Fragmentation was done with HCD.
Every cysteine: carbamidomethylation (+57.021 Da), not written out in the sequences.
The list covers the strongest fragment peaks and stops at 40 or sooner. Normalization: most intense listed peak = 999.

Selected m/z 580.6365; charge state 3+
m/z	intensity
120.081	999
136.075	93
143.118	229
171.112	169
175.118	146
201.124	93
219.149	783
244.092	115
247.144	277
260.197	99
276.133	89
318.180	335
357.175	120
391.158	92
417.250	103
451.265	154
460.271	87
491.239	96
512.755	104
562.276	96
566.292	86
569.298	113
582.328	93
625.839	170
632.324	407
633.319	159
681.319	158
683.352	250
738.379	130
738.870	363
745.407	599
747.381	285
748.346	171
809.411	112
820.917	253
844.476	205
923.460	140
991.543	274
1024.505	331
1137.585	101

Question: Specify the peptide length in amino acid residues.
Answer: 14 residues long.

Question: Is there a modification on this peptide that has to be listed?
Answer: Modifications to report: none.

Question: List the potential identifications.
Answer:
#1 VFQDLLTNKDDYLR, secure, 99%

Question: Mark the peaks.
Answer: imm F 120.081 | imm Y 136.075 | y1+ 175.118 | a2+ 219.149 | int QD 244.092 | b2+ 247.144 | int FQ 276.133 | int QDL 357.175 | int FQD 391.158 | y3+ 451.265 | y8++ 512.755 | y4+ 566.292 | y9++ 569.298 | y10++ 625.839 | y5+ 681.319 | y11++ 683.352 | y12-H2O++ 738.379 | y12-NH3++ 738.870 | y12++ 747.381 | y6+ 809.411 | y13++ 820.917 | y7+ 923.460 | y8+ 1024.505 | y9+ 1137.585
Looks chimeric with: AVFVLGDAELK, 2+, precursor 581.33. Ions: b2+ 171.112 | y2+ 260.197 | b3+ 318.180 | b4+ 417.250 | y6+ 632.324 | y7+ 745.407 | y8+ 844.476 | y9+ 991.543